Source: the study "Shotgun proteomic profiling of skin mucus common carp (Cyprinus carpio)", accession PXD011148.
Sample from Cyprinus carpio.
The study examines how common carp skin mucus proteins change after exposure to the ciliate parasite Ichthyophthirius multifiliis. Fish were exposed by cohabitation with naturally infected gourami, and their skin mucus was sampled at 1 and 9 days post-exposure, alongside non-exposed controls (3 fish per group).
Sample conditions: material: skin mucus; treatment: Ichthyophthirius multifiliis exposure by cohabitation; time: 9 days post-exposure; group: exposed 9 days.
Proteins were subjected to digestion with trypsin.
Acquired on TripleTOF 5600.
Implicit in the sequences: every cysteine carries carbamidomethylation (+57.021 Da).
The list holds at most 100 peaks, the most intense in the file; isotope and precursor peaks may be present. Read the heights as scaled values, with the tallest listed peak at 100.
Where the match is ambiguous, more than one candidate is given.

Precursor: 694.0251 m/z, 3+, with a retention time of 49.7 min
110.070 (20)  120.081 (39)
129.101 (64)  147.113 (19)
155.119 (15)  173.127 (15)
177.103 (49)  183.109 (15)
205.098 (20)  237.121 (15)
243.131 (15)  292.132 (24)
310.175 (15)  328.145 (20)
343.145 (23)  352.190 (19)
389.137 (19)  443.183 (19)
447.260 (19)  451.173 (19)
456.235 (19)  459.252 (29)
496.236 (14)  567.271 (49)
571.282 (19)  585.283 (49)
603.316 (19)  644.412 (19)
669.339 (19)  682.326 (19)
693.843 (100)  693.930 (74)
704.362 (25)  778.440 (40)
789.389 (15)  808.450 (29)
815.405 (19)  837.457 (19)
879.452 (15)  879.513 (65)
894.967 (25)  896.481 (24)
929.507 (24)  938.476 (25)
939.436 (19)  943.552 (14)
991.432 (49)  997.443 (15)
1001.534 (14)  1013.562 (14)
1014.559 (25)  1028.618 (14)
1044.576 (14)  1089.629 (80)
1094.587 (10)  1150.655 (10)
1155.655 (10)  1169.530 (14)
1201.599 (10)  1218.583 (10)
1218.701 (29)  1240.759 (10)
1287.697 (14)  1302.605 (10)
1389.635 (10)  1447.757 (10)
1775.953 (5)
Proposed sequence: GFSDPETKEPLTYQQLVK [strong, 90%]
PTMs: none
Calculated mass: 2079.0524 Da
Share of listed intensity explained: 34%
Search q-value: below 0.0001
Order not shown by the fragments: G1-F2, P5-E9, P10-T12, Y13-V17
Annotated peaks:
120.081,F immonium
129.101,y1-H2O
147.113,y1
177.103,a2
205.098,b2
292.132,b3
389.137,b4-H2O
585.283,internal PETKE
603.316,internal PLTYQ
778.440,y6
837.457,y14++
894.967,y15++
938.476,y16++
991.432,b9
1089.629,y9
1302.605,b12